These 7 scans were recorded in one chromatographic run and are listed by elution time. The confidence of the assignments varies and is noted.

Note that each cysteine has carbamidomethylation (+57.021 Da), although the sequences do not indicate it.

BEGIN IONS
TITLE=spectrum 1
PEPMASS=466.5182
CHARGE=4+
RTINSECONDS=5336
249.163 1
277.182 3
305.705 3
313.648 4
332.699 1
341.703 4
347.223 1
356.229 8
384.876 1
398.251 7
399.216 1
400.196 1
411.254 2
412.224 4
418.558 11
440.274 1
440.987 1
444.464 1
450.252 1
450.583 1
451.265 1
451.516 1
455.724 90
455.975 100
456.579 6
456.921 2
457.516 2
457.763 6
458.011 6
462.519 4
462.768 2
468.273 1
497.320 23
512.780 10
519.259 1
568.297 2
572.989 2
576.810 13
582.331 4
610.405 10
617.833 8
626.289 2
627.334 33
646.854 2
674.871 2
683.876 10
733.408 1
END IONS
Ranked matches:
* (+43.01)-RVVVITQNIDELHRK	fair, 70%
* other	speculative, 30%
Peak identities: 627.334 = y10++; 497.320 = b4; 576.810 = y9++; 418.558 = y10+++; 512.780 = y8++; 610.405 = b5; 683.876 = y11++; 356.229 = b6++; 398.251 = b3; 341.703 = y5++; 582.331 = b10-H2O++; 305.705 = b5++; 277.182 = y4++; 646.854 = b11-H2O++; 572.989 = b14+++; 674.871 = y11-H2O++; 411.254 = b7-H2O++; 568.297 = y9-NH3++; 399.216 = y6++; 347.223 = b6-H2O++; 384.876 = y9+++; 332.699 = y5-H2O++; 468.273 = b8-H2O++; 440.274 = y3; 249.163 = b4++; 733.408 = y12++

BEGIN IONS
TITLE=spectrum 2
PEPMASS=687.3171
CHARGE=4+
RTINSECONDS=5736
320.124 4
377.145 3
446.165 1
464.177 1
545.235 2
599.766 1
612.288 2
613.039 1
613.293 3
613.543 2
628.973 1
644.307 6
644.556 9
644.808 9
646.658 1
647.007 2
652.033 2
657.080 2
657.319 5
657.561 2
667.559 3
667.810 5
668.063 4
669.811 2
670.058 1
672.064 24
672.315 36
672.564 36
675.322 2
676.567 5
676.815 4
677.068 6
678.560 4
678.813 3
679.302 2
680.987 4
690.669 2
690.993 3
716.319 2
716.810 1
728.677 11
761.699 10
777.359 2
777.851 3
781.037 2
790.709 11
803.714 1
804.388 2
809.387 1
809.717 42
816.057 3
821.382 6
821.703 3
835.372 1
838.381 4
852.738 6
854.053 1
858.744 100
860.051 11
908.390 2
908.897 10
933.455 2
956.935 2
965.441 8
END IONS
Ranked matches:
* (+43.01)-EFGSVNGENKPIWMHAEEREESK	speculative, 35%
* other	fair, 65%
Peak identities: 858.744 = y22+++; 809.717 = y21+++; 790.709 = y20+++; 728.677 = y18+++; 761.699 = y19+++; 644.556 = y22++++ isotope; 644.808 = y22++++ 2nd isotope; 821.382 = y13++; 644.307 = y22++++; 320.124 = b2; 838.381 = b21+++; 377.145 = b3; 545.235 = b5-H2O; 690.669 = y17+++; 716.319 = y11++; 933.455 = y15-H2O++; 464.177 = b4; 446.165 = b4-H2O

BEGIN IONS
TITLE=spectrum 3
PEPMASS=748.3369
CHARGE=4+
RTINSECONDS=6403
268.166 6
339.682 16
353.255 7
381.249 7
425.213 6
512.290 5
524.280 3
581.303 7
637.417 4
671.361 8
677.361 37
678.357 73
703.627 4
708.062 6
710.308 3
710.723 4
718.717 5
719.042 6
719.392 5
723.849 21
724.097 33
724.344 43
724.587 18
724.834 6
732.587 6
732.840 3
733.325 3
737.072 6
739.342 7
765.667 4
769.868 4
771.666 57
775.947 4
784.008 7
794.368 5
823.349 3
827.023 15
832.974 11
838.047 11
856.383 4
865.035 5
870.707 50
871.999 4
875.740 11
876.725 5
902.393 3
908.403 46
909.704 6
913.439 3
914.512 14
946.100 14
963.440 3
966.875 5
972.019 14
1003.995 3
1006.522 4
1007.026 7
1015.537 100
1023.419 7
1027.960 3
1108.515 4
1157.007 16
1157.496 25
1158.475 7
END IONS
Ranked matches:
* GPILMELQTYRY(+79.97)HGHSM(+15.99)SDPGVSYR	speculative, 25%
* GPILMELQTYRYHGHSM(+15.99)S(+79.97)DPGVSYR	speculative, 20%
* GPILMELQTY(+79.97)RYHGHSM(+15.99)SDPGVSYR	speculative, 20%
* GPILMELQTYRYHGHS(+79.97)M(+15.99)SDPGVSYR	speculative, 15%
* other	speculative, 20%
The site of the modification is ambiguous.
Peak identities (first sequence): 678.357 = y6; 771.666 = b19+++; 870.707 = y21+++; 908.403 = y22+++; 724.344 = parent-H3PO4++++ 2nd isotope; 724.097 = parent-H3PO4++++ isotope; 723.849 = parent-H3PO4++++; 1157.007 = b19++; 339.682 = y6++; 827.023 = y20+++; 946.100 = y23+++; 581.303 = y5; 784.008 = y19+++; 381.249 = b4; 353.255 = a4; 425.213 = y3; 268.166 = b3; 512.290 = b5; 703.627 = y17+++; 733.325 = b18+++; 524.280 = y4

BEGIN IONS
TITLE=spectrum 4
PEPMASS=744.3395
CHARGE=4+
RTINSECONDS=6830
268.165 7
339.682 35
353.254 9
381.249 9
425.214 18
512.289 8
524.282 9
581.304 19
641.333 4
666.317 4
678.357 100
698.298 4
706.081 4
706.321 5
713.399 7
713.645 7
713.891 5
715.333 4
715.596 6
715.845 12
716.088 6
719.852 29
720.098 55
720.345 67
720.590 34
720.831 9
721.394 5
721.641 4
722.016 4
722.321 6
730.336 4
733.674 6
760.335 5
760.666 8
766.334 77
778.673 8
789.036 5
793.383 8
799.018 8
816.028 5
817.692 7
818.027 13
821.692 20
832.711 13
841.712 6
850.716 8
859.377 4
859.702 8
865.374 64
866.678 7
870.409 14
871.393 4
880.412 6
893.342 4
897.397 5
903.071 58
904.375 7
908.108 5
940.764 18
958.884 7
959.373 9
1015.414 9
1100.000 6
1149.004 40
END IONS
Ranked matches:
* GPILMELQTYRY(+79.97)HGHSMSDPGVSYR	tentative, 40%
* GPILMELQTY(+79.97)RYHGHSMSDPGVSYR	speculative, 30%
* GPILMELQTYRYHGHS(+79.97)MSDPGVSYR	speculative, 20%
* GPILMELQT(+79.97)YRYHGHSMSDPGVSYR	speculative, 5%
The site of the modification is ambiguous.
Protein: Pyruvate dehydrogenase E1 component subunit alpha, somatic form, mitochondrial (Pdha1, P35486)
Peak identities (first sequence): 678.357 = y6; 766.334 = b19+++; 720.345 = parent-H3PO4++++ 2nd isotope; 865.374 = y21+++; 903.071 = y22+++; 720.098 = parent-H3PO4++++ isotope; 1149.004 = b19++; 339.682 = y6++; 720.590 = parent-H3PO4++++ 3rd isotope; 719.852 = parent-H3PO4++++; 821.692 = y20+++; 581.304 = y5; 425.214 = y3; 940.764 = y23+++; 870.409 = b14++; 818.027 = b21+++ isotope; 381.249 = b4; 524.282 = y4; 353.254 = a4; 778.673 = y19+++; 512.289 = b5; 793.383 = y7; 850.716 = b22+++; 268.165 = b3; 817.692 = b21+++; 880.412 = y8; 698.298 = y17+++; 641.333 = b6

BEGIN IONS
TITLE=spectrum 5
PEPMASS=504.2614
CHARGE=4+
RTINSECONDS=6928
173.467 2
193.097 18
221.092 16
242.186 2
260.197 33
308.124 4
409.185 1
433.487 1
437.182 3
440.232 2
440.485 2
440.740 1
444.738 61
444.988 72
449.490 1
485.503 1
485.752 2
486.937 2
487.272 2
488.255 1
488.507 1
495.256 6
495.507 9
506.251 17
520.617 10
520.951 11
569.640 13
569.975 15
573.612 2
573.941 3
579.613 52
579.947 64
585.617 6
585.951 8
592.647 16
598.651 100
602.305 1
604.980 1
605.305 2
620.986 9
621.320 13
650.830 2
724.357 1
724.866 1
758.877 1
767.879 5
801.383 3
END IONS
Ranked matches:
* GYSFTT(+27.99)TAEREIVRDIK	speculative, 10%
* GYSFT(+27.99)TTAEREIVRDIK	speculative, 10%
* GYSFTTT(+27.99)AEREIVRDIK	speculative, 10%
* other	fair, 70%
The site of the modification is ambiguous.
Peak identities (first sequence): 598.651 = y15+++; 260.197 = y2; 193.097 = a2; 221.092 = b2; 569.975 = y14+++ isotope; 569.640 = y14+++; 520.951 = y13+++ isotope; 520.617 = y13+++; 585.951 = b15+++ isotope; 585.617 = b15+++; 308.124 = b3; 437.182 = b4-H2O; 242.186 = y2-H2O; 487.272 = y12+++ isotope; 486.937 = y12+++

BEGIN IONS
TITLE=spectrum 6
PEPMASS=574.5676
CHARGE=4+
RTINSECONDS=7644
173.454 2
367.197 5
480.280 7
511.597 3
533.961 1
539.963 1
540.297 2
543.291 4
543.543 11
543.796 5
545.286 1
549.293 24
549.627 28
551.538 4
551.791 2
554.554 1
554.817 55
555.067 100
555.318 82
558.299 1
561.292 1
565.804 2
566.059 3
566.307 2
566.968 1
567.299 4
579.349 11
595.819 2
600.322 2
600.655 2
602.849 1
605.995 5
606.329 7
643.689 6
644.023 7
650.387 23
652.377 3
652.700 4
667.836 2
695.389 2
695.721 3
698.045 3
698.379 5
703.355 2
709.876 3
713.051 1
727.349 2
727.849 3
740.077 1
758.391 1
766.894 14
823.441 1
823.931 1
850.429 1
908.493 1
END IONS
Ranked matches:
* TLGRDHPAVAATLN(+0.98)NLAVLYGK	fair, 70%
* TLGRDHPAVAATLNN(+0.98)LAVLYGK	speculative, 15%
* other	speculative, 15%
The site of the modification is ambiguous.
Peak identities (first sequence): 549.627 = b16+++ isotope; 549.293 = b16+++; 650.387 = y6; 766.894 = b15++; 579.349 = y5; 644.023 = b19+++ isotope; 480.280 = y4; 606.329 = b18+++ isotope; 643.689 = b19+++; 605.995 = b18+++; 698.379 = b20+++ isotope; 367.197 = y3; 543.291 = b5; 698.045 = b20+++; 511.597 = b15+++; 709.876 = b14++; 595.819 = b12++; 823.441 = b16++; 908.493 = b18++; 758.391 = b15-NH3++; 545.286 = b11++

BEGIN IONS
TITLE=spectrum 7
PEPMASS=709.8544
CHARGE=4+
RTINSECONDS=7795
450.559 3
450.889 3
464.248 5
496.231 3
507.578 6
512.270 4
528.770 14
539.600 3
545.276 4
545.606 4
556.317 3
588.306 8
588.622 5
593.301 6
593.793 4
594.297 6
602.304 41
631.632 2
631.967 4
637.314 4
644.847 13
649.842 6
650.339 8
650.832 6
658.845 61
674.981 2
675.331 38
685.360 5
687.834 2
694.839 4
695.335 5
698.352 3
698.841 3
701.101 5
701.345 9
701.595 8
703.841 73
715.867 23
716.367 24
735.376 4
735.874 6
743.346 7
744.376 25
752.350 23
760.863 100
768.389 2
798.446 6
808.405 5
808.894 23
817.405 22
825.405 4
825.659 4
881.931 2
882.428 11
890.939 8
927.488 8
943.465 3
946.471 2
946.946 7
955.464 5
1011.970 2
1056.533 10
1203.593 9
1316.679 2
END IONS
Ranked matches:
* TNRLAELEEFINGPNN(+0.98)AHIQQVGDR	tentative, 50%
* TNRLAELEEFINGPN(+0.98)NAHIQQVGDR	speculative, 35%
* other	speculative, 15%
The site of the modification is ambiguous.
Peak identities (first sequence): 760.863 = y14++; 703.841 = y13++; 658.845 = b11++; 602.304 = b10++; 675.331 = y12++; 744.376 = b13++; 716.367 = b12++ isotope; 715.867 = b12++; 752.350 = y14-NH3++; 808.894 = y15-NH3++; 817.405 = y15++; 528.770 = b9++; 882.428 = y16-NH3++; 1056.533 = b9; 1203.593 = b10; 650.339 = b11-NH3++; 927.488 = b8; 890.939 = y16++; 946.946 = y17-NH3++; 798.446 = b7; 507.578 = y14+++; 649.842 = b11-H2O++; 594.297 = y16+++; 593.301 = b10-H2O++; 735.874 = b13-H2O++ isotope; 808.405 = y15-H2O++; 685.360 = b6; 464.248 = b8++; 955.464 = y17++; 695.335 = y13-NH3++; 545.606 = y15+++ isotope; 593.793 = b10-NH3++; 545.276 = y15+++; 694.839 = y13-H2O++; 637.314 = y17+++; 512.270 = y9++; 735.376 = b13-H2O++; 450.889 = y12+++ isotope; 450.559 = y12+++; 556.317 = b5; 1316.679 = b11; 881.931 = y16-H2O++

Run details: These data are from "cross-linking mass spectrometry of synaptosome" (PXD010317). Derived from Mus musculus. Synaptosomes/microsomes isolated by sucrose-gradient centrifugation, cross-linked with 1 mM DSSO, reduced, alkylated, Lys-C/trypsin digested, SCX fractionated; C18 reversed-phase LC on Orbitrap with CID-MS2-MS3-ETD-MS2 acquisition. Sample conditions: run type: fraction series; strain: C57BL/6; material: hippocampus; extract: synaptosome fraction; treatment: DSSO cross-linking; fraction: SCX fraction 19. Proteolysis was carried out with trypsin. Spectra were recorded on LTQ Orbitrap Elite using CID fragmentation.